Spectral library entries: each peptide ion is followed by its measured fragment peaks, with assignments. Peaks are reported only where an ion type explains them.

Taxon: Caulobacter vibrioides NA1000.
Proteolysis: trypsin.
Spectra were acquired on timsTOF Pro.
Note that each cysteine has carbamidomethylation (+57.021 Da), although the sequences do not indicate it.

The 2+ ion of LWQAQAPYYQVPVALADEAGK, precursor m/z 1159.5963
296.198   4% "internal-VPV"
300.168   6% "b2"
373.137   3% "internal-DEAG"
428.229   12% "b3"
499.264   19% "b4"
552.245   5% "internal-PYYQ"
590.271   18% "y6"
590.330   5% "y12-H2O++"
599.322   3% "y12++"
610.297   3% "b5-NH3"
627.323   13% "b5"
670.365   7% "a6"
680.342   3% "b6-H2O"
681.336   7% "b6-NH3"
698.358   100% "b6"
703.365   13% "y7"
810.915   6% "y15++"
873.467   4% "y9"
958.481   11% "b8"
970.522   38% "y10"
1069.584   10% "y11"
1103.059   5% "y20++"
1121.540   19% "b9"
1197.643   5% "y12"
1348.651   3% "b11"
1360.716   4% "y13"
1620.822   15% "y15"
1890.954   16% "y18"
2002.002   12% "y19-NH3"
2019.033   13% "y19"
Confidence: high